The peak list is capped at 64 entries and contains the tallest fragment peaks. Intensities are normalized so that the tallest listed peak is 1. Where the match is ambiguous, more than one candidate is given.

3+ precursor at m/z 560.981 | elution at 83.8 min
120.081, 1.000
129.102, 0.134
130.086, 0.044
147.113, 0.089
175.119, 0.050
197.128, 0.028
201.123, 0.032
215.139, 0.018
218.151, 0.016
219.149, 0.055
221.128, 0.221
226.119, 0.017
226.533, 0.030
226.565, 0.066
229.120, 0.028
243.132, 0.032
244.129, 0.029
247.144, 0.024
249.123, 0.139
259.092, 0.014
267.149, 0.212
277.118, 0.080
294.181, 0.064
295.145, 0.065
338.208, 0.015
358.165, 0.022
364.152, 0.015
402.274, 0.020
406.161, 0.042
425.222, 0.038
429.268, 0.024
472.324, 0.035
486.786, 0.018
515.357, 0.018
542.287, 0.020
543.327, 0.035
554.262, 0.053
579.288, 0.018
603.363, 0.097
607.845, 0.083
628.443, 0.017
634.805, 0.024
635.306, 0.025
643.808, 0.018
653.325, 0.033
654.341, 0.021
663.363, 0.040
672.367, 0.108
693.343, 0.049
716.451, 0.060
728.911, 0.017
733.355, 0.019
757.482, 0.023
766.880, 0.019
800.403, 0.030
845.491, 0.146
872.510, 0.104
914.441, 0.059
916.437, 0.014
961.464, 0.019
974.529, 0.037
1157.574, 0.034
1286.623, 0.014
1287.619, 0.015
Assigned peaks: 175.119 [y1 +R]; 429.268 [y7^2]; 486.786 [y8^2 +D]; 543.327 [y9^2 +I]; 607.845 [y10^2 +E]; 672.367 [y11^2 +E]; 728.911 [y12^2 +L]; 338.208 [b3 +(-17.03)-QLL]; 663.363 [y11-H2O^2]; 197.128 [a2]
Top candidate: (-17.03)-QLLEEIDREVGIKR (medium); or (-17.03)-QLIEEIDREVGIKR (very low)
I/L variants: identical fragment masses.
Probably mixed in: TFDELIALAK [z=2] - 147.113 [y1]; 218.151 [y2]; 249.123 [b2]; 364.152 [b3]; 402.274 [y4]; 515.357 [y5]; 628.443 [y6]; 757.482 [y7]; 872.510 [y8]

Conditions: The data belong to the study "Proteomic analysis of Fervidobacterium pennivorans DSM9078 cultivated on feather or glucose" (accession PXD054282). The sample material stems from Fervidobacterium pennivorans DSM 9078. Proteins were proteolysed with trypsin. For these measurements the instrument was Orbitrap Exploris 480.